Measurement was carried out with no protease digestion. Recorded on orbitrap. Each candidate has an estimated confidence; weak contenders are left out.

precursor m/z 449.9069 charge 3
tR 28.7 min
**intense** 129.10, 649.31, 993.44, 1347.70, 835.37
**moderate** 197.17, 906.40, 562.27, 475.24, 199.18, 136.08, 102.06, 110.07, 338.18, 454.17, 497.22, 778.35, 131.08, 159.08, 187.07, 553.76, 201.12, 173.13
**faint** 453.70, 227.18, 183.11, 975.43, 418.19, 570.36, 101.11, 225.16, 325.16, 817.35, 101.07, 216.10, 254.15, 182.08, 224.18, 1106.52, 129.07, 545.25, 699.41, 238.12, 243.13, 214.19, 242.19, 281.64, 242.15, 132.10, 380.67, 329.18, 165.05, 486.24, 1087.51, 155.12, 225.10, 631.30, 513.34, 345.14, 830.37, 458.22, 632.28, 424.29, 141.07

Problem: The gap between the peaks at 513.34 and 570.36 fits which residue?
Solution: A gap of 57.02 fits glycine (G), residue mass 57.02.

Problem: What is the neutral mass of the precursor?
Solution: 1346.699 Da = 3 × (m/z − 1.00728).

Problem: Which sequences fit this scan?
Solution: KILSAGESSHRY (99%)

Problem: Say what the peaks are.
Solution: 182.08 [y(1)] | 338.18 [y(2)] | 475.24 [y(3)] | 238.12 [y(3)²⁺] | 562.27 [y(4)] | 281.64 [y(4)²⁺] | 649.31 [y(5)] | 325.16 [y(5)²⁺] | 778.35 [y(6)] | 835.37 [y(7)] | 418.19 [y(7)²⁺] | 906.40 [y(8)] | 453.70 [y(8)²⁺] | 993.44 [y(9)] | 497.22 [y(9)²⁺] | 1106.52 [y(10)] | 553.76 [y(10)²⁺] | 242.19 [b(2)] | 513.34 [b(5)] | 570.36 [b(6)] | 699.41 [b(7)] | 545.25 [y(4)-NH3] | 631.30 [y(5)-H2O] | 632.28 [y(5)-NH3] | 380.67 [y(6)-H2O²⁺] | 817.35 [y(7)-H2O] | 975.43 [y(9)-H2O] | 224.18 [b(2)-H2O] | 225.16 [b(2)-NH3] | 424.29 [b(4)-H2O] | 101.11 [a(1)] | 214.19 [a(2)] | 1347.70 [precursor] | 101.07 [internal AG-CO] | 129.07 [internal AG] | 131.08 [internal SA-CO] | 141.07 [internal SA-H2O] | 159.08 [internal SA] | 173.13 [internal LS-CO] | 183.11 [internal LS-H2O] | 187.07 [internal GE] | 199.18 [internal IL-CO] | 201.12 [internal LS] | 216.10 [internal SAG] | 225.10 [internal SH] | 227.18 [internal IL] | 329.18 [internal LSAG] | 345.14 [internal SAGE] | 102.06 [E immonium] | 110.07 [H immonium] | 136.08 [Y immonium]